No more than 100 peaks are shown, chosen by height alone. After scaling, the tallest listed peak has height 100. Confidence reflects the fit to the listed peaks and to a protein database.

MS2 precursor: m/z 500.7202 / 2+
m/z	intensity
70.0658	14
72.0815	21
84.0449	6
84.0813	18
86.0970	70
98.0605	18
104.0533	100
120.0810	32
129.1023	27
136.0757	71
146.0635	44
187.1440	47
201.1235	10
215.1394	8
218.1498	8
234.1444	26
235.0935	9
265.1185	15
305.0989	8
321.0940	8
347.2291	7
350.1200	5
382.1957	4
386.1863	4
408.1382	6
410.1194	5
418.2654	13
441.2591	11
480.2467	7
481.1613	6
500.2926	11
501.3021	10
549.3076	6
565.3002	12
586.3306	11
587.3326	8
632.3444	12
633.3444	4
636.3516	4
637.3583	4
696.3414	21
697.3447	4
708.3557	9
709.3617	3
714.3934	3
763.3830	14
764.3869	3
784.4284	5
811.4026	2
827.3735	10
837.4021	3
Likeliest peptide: [Acetyl]-MMMM[Oxidation]ALSK (0.70); or [Acetyl]-MMM[Oxidation]MALSK (0.25)
Positional isomers that this scan does not fully resolve.
Protein match: SWI/SNF-related matrix-associated actin-dependent regulator of chromatin subfamily B member 1 (Smarcb1, Q9Z0H3)
Organism: Mus musculus
Precursor neutral mass: 999.426 Da
Interpreted peaks (top candidate): 234.1444 y2, 347.2291 y3, 418.2654 y4, 565.3002 y5, 696.3414 y6, 827.3735 y7, 305.0989 b2, 129.1023 y1-H2O, 201.1235 y4-NH3++, 501.3021 y5-CH4SO, 632.3444 y6-CH4SO, 763.3830 y7-CH4SO, 146.0635 a1, 350.1200 int. MM[Oxidation]A, 481.1613 int. MMM[Oxidation]A, 84.0813 imm(K-NH3), 86.0970 imm(L/I), 104.0533 imm(M), 633.3444 y6-CH4SO isotope, 697.3447 y6 isotope, 764.3869 y7-CH4SO isotope

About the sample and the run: Organism(s): Mus musculus. Sample conditions: material: nuclear extract; extract: GFP-trap immunoprecipitate. The proteins were cleaved with trypsin. Instrument used: Q Exactive HF-X. Fragmentation used: HCD.